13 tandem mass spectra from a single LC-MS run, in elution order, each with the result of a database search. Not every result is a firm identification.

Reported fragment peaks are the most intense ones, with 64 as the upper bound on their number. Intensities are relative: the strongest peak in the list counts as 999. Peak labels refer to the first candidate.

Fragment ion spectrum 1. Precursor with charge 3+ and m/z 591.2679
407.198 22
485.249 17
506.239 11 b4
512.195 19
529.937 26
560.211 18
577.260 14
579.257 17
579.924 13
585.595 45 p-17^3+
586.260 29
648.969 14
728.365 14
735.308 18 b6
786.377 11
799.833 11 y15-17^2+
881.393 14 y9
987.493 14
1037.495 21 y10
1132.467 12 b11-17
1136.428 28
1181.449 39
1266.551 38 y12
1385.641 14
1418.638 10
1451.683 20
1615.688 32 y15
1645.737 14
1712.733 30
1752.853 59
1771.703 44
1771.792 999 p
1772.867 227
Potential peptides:
1. RSFDNN[+0.9840]RGGGSYGNNR, about even, 55%
2. RSFDN[+0.9840]NRGGGSYGNNR, less likely, 20%

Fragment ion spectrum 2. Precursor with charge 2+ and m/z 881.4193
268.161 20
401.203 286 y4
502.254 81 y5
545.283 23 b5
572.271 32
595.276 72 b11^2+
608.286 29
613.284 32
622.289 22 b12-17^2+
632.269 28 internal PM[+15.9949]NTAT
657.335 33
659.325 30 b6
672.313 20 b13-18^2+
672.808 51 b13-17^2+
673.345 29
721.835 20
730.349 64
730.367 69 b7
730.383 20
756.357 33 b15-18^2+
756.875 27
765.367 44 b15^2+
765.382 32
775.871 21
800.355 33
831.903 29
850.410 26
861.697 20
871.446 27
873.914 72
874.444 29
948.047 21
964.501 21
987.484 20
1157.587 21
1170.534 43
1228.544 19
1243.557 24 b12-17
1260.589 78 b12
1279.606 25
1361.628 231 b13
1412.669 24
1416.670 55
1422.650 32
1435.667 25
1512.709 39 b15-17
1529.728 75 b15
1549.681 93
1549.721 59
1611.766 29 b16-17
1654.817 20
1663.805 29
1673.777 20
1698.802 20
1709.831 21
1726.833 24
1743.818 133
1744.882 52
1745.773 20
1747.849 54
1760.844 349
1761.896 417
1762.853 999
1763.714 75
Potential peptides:
1. RGTVMNAPM[+15.9949]NTATPAVN[+0.9840], highly likely, 85%

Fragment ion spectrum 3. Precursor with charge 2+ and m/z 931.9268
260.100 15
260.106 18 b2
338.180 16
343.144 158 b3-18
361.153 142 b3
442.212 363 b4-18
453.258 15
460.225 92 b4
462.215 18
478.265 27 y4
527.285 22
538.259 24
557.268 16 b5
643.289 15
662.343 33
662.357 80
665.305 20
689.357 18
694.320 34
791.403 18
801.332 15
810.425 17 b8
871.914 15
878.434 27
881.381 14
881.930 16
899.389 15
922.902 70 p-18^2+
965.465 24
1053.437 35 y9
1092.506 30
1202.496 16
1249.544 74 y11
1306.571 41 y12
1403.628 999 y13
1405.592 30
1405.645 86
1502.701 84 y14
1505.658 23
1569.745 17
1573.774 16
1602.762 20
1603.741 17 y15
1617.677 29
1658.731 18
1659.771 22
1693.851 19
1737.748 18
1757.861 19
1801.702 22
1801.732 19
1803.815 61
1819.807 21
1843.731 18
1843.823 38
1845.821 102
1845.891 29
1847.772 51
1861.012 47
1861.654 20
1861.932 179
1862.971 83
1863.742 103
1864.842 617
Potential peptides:
1. C[+57.0215]VTVPGPVENN[+0.9840]GC[+57.0215]PYAK, more likely than not, 75%
2. C[+57.0215]VTVPGPVEN[+0.9840]NGC[+57.0215]PYAK, less likely, 15%

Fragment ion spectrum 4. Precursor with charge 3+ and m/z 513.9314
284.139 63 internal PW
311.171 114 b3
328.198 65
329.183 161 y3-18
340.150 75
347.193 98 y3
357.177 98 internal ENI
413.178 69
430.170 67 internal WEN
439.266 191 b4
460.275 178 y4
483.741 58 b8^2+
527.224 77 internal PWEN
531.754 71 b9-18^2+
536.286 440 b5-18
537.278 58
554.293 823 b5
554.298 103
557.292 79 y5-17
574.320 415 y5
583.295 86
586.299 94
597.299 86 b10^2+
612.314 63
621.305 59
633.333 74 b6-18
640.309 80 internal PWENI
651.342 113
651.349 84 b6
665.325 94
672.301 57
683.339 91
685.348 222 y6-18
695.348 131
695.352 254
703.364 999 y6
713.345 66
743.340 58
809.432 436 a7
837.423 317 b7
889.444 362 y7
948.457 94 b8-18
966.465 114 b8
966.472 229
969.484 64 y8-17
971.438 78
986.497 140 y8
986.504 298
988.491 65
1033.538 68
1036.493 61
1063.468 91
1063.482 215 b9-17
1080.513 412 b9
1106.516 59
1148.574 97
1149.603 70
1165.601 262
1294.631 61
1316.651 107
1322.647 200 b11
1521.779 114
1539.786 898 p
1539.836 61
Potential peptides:
1. QLS[-18.0106]KDPWENIEAK, more likely than not, 70%
2. QLSKD[-18.0106]PWENIEAK, less likely, 10%

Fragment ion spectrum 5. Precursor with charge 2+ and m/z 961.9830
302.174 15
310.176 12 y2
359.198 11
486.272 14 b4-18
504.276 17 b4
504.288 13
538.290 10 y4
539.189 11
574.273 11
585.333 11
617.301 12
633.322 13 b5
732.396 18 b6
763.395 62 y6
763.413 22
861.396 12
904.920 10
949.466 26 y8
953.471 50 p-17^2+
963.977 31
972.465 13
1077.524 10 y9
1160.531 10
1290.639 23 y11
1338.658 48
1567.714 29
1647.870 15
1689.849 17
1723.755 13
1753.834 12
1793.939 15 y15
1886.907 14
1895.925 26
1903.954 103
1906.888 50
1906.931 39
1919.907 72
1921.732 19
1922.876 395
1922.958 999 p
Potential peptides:
1. EFKVEVNQGQ[+0.9840]PQVEYK, more likely than not, 80%
2. EFKVEVNQ[+0.9840]GQPQVEYK, less likely, 5%

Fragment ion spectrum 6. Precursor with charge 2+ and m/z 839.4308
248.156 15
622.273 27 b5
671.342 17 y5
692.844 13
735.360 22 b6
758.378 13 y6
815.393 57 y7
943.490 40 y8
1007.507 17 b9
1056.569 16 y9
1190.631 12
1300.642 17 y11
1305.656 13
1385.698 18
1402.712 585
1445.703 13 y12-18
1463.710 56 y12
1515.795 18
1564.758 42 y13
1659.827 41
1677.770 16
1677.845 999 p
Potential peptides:
1. LTYDEIKGSPYYTK, almost certain, 99%

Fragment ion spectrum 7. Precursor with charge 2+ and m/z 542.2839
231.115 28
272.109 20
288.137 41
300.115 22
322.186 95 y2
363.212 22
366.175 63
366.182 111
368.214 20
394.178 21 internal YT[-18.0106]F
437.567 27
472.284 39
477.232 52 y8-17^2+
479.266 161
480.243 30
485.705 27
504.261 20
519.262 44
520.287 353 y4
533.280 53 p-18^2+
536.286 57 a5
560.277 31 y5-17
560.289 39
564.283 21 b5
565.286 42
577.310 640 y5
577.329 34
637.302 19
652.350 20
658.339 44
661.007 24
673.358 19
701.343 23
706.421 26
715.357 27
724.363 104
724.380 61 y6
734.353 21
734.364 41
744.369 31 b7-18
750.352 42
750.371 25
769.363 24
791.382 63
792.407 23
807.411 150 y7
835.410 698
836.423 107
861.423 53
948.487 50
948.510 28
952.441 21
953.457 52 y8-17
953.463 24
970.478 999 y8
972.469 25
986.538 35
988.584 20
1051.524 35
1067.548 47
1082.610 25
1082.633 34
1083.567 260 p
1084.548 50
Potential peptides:
1. IYT[-18.0106]FGPTFR, highly likely, 90%

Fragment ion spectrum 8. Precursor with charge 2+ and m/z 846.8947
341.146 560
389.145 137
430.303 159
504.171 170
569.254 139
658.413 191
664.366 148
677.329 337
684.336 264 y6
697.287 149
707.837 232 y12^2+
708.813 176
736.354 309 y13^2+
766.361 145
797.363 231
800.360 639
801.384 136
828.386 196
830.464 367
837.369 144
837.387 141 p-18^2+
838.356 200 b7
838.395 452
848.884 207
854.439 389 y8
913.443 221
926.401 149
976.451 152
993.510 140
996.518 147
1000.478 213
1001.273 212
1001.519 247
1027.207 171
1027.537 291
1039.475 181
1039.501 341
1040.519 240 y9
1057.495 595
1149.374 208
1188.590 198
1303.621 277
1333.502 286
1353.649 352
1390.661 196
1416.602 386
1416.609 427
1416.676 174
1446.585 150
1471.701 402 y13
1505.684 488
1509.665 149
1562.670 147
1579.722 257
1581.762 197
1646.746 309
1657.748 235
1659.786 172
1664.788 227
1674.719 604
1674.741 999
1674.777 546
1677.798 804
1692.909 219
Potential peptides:
1. GYGPNYWGLTASYSR with an M+1 precursor, more likely than not, 70%

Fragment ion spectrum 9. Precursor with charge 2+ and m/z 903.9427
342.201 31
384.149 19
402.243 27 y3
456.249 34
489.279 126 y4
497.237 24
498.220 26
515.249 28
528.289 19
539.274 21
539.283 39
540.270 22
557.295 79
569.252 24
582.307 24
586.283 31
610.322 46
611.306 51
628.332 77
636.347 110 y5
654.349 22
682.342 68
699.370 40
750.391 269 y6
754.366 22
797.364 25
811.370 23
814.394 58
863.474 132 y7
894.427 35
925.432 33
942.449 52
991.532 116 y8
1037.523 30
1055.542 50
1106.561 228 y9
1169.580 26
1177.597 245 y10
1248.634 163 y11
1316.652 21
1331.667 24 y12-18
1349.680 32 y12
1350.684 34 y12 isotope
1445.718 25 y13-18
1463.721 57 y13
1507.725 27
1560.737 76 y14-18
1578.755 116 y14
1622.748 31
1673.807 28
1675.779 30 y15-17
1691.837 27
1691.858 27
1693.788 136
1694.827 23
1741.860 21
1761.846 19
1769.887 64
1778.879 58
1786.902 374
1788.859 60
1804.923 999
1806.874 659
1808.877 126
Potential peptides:
1. LNDNTAADQINFSNLR with an M+1 precursor, about even, 55%
2. LN[+0.9840]DNTAADQINFSNLR, about even, 45%

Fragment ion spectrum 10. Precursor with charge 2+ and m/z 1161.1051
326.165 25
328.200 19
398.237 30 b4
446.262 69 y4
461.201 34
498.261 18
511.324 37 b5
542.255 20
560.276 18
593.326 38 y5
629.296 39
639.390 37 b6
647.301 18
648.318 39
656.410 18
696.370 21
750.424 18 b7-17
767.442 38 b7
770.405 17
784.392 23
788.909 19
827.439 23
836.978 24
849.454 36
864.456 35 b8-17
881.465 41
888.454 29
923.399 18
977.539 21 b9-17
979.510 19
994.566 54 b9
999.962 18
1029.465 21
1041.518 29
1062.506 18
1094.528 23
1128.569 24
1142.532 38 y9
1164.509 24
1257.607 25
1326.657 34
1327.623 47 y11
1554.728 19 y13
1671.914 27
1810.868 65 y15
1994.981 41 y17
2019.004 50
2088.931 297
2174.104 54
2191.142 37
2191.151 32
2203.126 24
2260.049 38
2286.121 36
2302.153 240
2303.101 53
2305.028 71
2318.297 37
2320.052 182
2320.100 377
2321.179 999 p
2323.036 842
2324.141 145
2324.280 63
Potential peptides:
1. VLNALQQNIANYEQ[+0.9840]QFGEIK, less likely, 25%
2. VLNALQQNIANYEQQ[+0.9840]FGEIK, less likely, 25%
3. VLNALQQNIAN[+0.9840]YEQQFGEIK, less likely, 20%

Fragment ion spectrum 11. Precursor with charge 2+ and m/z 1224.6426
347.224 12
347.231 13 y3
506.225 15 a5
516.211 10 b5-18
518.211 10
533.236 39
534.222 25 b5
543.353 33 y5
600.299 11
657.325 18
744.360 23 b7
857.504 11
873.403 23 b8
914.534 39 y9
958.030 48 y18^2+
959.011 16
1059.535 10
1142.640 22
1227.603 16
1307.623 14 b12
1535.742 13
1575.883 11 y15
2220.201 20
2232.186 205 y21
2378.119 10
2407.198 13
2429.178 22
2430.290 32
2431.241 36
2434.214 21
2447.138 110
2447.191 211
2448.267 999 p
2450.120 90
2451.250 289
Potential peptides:
1. TN[+0.9840]PGYPIEYTAVNIGSNLPVTVK, highly likely, 85%

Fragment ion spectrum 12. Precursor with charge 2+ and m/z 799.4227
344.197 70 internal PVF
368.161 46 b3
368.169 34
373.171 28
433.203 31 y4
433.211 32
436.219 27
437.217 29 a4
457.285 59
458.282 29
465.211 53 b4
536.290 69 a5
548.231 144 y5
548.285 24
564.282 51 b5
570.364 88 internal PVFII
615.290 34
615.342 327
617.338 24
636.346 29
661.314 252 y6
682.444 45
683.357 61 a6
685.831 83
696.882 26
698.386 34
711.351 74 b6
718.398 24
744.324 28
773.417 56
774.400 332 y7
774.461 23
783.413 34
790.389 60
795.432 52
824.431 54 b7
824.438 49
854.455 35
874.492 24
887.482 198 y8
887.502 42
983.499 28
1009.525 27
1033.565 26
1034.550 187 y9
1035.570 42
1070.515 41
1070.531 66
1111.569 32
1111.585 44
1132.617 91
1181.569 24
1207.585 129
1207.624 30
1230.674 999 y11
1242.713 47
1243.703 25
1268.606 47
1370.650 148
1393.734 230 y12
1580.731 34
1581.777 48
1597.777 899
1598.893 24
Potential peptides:
1. FGYPVFIILDNN[+0.9840]GK, highly likely, 85%
2. FGYPVFIILDN[+0.9840]NGK, less likely, 15%

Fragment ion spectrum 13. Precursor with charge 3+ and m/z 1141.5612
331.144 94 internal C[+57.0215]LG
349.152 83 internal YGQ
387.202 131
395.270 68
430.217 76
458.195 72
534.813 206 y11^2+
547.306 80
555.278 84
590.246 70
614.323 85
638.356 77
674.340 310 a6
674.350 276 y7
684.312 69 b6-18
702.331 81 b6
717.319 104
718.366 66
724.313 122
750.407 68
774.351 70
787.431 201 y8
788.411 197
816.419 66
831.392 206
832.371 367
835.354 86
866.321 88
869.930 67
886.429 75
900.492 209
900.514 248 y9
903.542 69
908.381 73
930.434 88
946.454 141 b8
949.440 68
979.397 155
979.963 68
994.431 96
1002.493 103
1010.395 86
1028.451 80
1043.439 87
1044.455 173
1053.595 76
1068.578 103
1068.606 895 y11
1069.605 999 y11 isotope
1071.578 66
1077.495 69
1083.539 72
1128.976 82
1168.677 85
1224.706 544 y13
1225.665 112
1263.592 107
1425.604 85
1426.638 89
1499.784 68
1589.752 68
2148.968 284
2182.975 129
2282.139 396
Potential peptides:
1. MIPC[+57.0215]SLMLEGEYGQSDIC[+57.0215]LGVPAIIGANGVEK with an M+1 precursor, about even, 50%
2. MIPC[+57.0215]SLMLEGEYGQ[+0.9840]SDIC[+57.0215]LGVPAIIGANGVEK, less likely, 10%

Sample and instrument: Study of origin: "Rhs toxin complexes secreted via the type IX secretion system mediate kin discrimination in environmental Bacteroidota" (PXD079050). Sample from Chryseobacterium nematophagum. The sample: material: culture supernatant (secreted proteins); time: overnight culture; extract: TCA precipitation. Digestion was done with trypsin. Which instrument? timsTOF HT.